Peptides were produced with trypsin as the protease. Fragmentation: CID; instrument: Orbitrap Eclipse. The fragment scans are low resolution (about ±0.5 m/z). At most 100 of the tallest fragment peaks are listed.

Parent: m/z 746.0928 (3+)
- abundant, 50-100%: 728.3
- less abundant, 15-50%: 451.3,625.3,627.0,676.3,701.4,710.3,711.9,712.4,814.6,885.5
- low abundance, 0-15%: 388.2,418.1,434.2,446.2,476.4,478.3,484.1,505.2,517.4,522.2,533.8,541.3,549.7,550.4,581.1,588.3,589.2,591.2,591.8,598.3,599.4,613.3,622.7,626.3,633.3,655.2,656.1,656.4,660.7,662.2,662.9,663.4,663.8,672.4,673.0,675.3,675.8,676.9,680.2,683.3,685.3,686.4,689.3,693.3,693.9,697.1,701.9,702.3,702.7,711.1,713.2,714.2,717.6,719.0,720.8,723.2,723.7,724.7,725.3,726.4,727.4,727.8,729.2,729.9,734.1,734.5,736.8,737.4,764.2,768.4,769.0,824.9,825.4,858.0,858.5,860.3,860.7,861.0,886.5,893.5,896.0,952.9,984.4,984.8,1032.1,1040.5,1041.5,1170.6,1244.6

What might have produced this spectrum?
(+304.21)-LGPIEHDDAVALLAAITGR (confident, 99%)

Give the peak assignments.
627.0,b9^2+
711.9,y14^2+ or b11^2+
676.3,b10^2+
885.5,y9
814.6,y8 or b5
701.4,y7
591.2,b8^2+
768.4,b12^2+
588.3,y6 or y17^3+
517.4,y5
533.8,b7^2+
825.4,b13^2+
685.3,b4
984.8,y10
886.5,y9 iso1
446.2,y4
1170.6,y12